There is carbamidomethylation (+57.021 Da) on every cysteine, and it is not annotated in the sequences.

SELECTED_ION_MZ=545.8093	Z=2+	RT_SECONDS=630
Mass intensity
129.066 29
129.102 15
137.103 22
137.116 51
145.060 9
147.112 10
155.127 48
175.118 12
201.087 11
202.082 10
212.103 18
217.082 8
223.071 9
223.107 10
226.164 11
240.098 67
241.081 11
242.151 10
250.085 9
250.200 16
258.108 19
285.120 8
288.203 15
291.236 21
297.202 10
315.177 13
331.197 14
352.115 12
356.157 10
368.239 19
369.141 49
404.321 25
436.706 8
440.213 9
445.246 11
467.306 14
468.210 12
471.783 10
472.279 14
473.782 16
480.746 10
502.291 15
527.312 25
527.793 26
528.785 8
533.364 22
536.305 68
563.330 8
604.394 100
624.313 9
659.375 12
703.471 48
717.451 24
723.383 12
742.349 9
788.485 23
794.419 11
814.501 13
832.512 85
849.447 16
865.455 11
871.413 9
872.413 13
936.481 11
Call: SGGTALHVAAAK(+8), very high
PTMs: a heavy SILAC label on K12
Theoretical neutral mass: 1089.6022 Da
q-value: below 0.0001
Protein's organism: Homo sapiens
Precursor neutral mass: 1089.604 Da
Residues whose order the peaks leave open: L6-H7
Ions assigned: y1 +K(+8) at 155.127 | y2 +A at 226.164 | y3 +A at 297.202 | y4 +A at 368.239 | y5 +V at 467.306 | y7 +LH at 717.451 | y8 +A at 788.485 | y10++ +GT at 473.782 | y11++ +G at 502.291 | b2 +SG at 145.060 | b3 +G at 202.082 | b7 at 624.313 | b8 +V at 723.383 | b9 +A at 794.419 | b10 +A at 865.455 | b11 +A at 936.481 | y1-H2O at 137.116 | b4-H2O at 285.120 | b5-H2O at 356.157 | internal VAA at 242.151

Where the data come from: Species sampled: Homo sapiens. Sample conditions: strain: PC-3; material: cells; extract: streptavidin pull-down of APEX-biotinylated proteins; silac mix: light empty-vector APEX control and heavy APEX-G3BP1. The peptides come from proteins digested with trypsin. Note that the data were acquired on Orbitrap Fusion Lumos with HCD fragmentation.